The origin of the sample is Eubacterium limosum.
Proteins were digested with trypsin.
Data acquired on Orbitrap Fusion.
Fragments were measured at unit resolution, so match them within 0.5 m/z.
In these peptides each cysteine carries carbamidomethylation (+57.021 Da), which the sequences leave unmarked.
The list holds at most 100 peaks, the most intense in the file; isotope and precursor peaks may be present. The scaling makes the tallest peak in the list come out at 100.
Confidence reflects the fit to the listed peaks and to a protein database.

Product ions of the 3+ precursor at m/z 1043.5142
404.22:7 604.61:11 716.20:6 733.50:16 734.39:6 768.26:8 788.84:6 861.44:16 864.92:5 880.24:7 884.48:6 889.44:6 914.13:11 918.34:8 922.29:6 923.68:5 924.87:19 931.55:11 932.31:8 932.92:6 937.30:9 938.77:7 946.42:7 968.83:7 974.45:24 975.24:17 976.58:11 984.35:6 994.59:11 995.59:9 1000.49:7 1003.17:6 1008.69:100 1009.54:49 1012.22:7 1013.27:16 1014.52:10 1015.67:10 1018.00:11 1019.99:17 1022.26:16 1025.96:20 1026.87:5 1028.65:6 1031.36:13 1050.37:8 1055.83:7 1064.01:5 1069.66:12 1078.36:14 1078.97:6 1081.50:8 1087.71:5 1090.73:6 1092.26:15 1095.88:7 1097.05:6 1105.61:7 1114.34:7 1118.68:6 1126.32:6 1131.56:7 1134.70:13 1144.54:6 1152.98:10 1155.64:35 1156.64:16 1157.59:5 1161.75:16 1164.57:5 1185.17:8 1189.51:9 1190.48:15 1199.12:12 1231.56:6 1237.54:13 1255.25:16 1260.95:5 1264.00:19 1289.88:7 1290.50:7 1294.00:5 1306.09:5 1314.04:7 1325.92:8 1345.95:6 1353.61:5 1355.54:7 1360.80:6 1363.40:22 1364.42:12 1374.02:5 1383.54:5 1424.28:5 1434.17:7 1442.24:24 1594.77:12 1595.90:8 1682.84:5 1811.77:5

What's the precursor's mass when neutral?
Multiplying (m/z − 1.00728) by 3 gives a neutral mass of 3127.521 Da.

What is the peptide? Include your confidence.
VLTSTTGFLETSGNSVSESSGILQEAEGTAR, probability 0.98

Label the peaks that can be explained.
y4 404.22, y7 733.50, y7 iso1 734.39, y15++ 768.26, y8 861.44, y18++ 918.34, y19++ 946.42, y9 974.45, b22++ 1078.36, y10 1087.71, b23++ 1134.70, y11 1144.54, y23++ 1161.75, b24-H2O++ 1189.51, y12 1231.56, b12 1237.54, y25++ 1264.00, y26++ 1314.04, b27++ 1363.40, b29++ 1442.24, b16 1594.77, b16 iso1 1595.90

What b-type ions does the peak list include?
b12, b16, b22, b23, b27 and b29.

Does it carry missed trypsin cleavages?
No missed cleavages.